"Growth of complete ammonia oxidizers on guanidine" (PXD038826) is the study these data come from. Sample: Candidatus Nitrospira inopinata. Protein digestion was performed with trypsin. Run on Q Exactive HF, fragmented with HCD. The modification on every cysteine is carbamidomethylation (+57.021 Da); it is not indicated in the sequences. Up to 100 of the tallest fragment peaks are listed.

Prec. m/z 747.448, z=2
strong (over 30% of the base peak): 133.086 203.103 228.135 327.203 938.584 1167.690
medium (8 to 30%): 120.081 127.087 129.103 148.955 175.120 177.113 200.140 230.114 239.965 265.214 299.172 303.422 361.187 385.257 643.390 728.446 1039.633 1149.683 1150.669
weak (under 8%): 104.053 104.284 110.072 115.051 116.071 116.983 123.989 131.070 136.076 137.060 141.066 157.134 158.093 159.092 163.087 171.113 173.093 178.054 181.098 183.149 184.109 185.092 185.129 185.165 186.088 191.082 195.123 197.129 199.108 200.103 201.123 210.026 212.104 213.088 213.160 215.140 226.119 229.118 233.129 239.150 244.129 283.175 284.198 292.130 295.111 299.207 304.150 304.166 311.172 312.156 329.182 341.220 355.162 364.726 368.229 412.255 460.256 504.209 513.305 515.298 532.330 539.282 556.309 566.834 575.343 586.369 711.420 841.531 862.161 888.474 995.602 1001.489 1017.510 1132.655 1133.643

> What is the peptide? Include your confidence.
{"[Carbamyl]-ALVQTPLPVFPLR": "fairly high"}

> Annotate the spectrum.
ion	m/z
y1+	175.120
y3+	385.257
y4+	532.330
y6+	728.446
y6++	364.726
y7+	841.531
y8+	938.584
y9+	1039.633
y10+	1167.690
b1+	115.051
b2+	228.135
b3+	327.203
b5+	556.309
y1-NH3+	158.093
y3-NH3+	368.229
y4-NH3+	515.298
y6-NH3+	711.420
y10-H2O+	1149.683
y10-NH3+	1150.669
y10-H2O++	575.343
b5-NH3+	539.282
a2+	200.140
a3+	299.207
internal TP-CO	171.113
internal TP-H2O	181.098
internal LV-CO	185.165
internal PV	197.129
internal TP	199.108
internal QT-H2O	212.104
internal LV	213.160
internal QT	230.114
internal VQT-H2O	311.172
internal VQT	329.182
internal LVQ	341.220
imm(F)	120.081